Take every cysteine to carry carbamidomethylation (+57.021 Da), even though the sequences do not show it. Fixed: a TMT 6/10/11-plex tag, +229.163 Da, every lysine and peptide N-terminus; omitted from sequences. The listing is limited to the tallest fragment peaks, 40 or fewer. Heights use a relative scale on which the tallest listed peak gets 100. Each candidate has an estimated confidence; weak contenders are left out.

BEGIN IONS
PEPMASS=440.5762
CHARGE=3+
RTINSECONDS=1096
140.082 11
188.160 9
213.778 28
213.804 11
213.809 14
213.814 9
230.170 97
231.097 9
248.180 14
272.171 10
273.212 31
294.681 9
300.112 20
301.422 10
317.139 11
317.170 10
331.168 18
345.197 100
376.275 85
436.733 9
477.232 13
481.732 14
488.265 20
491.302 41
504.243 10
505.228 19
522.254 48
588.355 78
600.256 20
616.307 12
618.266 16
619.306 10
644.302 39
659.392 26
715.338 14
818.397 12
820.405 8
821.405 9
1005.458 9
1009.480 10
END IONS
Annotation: 376.275 [y(1) +K]; 491.302 [y(2) +D]; 588.355 [y(3) +P]; 294.681 [y(3)(2+)]; 659.392 [y(4) +A]; 488.265 [y(6)(2+) +CR]; 345.197 [b(1) +D]; 505.228 [b(2) +C]; 331.168 [b(3)(2+) +R]; 644.302 [b(3)-NH3]; 715.338 [b(4)-NH3]; 477.232 [a(2)]; 317.139 [int. CR]; 230.170 [intact tag]
First choice: DCRAPDK
Confidence: near certain, 99%
PTMs: only the fixed ones
Elemental formula: C49[13C]8H96N14[15N]2O17S
Theoretical neutral mass: 1318.7069 Da
Intensity explained: 60%
Cleavages seen: 6 of 6
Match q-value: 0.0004

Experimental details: Sample: Mus musculus. Conditions of this sample: run type: fraction series; material: hippocampus; time: 12 months of age; extract: RIPA-insoluble fraction (8 M urea, 2% SDS); tmt mix: wild type and N40K transgenic; fraction: 29. Protease used: trypsin. For these measurements the instrument was Q Exactive HF and fragmentation was done by HCD.